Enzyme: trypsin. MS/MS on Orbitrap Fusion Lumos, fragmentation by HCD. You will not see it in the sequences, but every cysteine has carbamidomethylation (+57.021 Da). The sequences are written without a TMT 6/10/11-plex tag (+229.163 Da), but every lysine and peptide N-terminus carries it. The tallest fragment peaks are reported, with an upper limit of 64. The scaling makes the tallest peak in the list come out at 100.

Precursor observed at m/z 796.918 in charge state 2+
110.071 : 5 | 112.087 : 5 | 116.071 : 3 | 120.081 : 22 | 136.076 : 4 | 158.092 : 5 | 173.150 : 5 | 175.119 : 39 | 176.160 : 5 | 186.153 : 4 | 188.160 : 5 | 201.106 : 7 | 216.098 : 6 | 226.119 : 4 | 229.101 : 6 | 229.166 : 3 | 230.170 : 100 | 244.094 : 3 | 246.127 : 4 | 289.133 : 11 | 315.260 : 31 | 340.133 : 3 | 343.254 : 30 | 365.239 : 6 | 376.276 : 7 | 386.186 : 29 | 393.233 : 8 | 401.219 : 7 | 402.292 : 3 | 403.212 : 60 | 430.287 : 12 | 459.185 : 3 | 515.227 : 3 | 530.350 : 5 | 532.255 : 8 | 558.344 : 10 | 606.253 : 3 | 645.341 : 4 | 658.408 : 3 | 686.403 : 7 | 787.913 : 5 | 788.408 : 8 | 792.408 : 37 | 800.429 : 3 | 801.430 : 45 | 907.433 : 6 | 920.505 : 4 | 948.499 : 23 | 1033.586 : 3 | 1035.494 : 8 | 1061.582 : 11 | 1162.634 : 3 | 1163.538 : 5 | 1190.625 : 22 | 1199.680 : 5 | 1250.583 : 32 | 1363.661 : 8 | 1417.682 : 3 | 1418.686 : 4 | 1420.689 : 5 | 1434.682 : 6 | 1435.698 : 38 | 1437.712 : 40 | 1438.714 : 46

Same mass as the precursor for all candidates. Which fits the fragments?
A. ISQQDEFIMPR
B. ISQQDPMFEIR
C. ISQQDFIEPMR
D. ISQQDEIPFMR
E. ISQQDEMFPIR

C, peptide ISQQDFIEPMR.

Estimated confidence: 0.99
Peak identities: 175.119 y1 | 403.212 y3 | 532.255 y4 | 645.341 y5 | 792.408 y6 | 907.433 y7 | 1035.494 y8 | 1250.583 y10 | 343.254 b1 | 430.287 b2 | 558.344 b3 | 686.403 b4 | 801.430 b5 | 948.499 b6 | 1061.582 b7 | 1190.625 b8 | 158.092 y1-17 | 289.133 y2-17 | 386.186 y3-17 | 515.227 y4-17 | 315.260 a1 | 402.292 a2 | 530.350 a3 | 658.408 a4 | 920.505 a6 | 1033.586 a7 | 1162.634 a8 | 787.913 precursor-18^2 | 788.408 precursor-17^2 | 201.106 int PM-28 | 216.098 int SQ | 229.101 int PM | 244.094 int QD | 459.185 int SQQD | 112.087 Imm-R-17 | 120.081 Imm-F | 230.170 intact tag